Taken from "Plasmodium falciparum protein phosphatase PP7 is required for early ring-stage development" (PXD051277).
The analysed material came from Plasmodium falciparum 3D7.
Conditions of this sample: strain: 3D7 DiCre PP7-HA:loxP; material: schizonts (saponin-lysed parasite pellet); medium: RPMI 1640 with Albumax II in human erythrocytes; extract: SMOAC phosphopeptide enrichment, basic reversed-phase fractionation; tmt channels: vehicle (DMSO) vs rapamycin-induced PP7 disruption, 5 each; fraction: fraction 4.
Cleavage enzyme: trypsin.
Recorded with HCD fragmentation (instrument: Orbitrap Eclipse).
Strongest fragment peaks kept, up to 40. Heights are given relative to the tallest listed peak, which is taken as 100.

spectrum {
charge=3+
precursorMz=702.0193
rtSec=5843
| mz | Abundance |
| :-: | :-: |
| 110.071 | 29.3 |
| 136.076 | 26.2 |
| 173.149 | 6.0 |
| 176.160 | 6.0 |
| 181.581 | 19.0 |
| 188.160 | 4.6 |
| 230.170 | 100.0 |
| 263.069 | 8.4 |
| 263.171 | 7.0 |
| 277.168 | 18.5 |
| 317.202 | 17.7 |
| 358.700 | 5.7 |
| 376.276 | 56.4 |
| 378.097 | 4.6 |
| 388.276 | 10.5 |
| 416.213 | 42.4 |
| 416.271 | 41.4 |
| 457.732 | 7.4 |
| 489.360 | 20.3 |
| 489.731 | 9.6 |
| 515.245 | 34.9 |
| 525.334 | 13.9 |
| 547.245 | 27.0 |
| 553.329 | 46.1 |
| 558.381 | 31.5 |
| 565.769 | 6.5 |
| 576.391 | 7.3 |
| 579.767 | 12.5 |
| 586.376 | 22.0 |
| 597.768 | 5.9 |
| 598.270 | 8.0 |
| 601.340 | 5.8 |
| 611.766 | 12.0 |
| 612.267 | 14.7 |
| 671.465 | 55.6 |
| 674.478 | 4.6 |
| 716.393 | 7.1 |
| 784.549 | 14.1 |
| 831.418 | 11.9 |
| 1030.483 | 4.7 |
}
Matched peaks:
| m/z | ion |
|---|---|
| 110.071 | imm. H |
| 136.076 | imm. Y |
| 230.170 | tag ion |
| 263.069 | internal DM(+15.99) |
| 277.168 | b(3)++ |
| 317.202 | b(1) |
| 358.700 | b(4)++ |
| 376.276 | y(1) |
| 378.097 | internal DM(+15.99)D |
| 388.276 | a(2) |
| 416.213 | b(5)++ |
| 416.271 | b(2) |
| 489.360 | y(2) |
| 489.731 | b(6)++ |
| 525.334 | a(3) |
| 547.245 | b(7)++ |
| 553.329 | b(3) |
| 558.381 | y(3)-H3PO4 |
| 611.766 | b(8)++ |
| 612.267 | b(8)++ 13C |
| 671.465 | y(4)-H3PO4 |
| 716.393 | b(4) |
| 784.549 | y(5)-H3PO4 |
| 831.418 | b(5) |
Proposed sequence: (+229.16)-SVHYDM(+15.99)DEILS(+79.97)LK(+229.16) (very high, 99%)
Explained intensity: 79%
Bonds covered: 10 of 12
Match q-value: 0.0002
Precursor neutral mass: 2103.036 Da
Order not fixed by the main ion series: I9-S11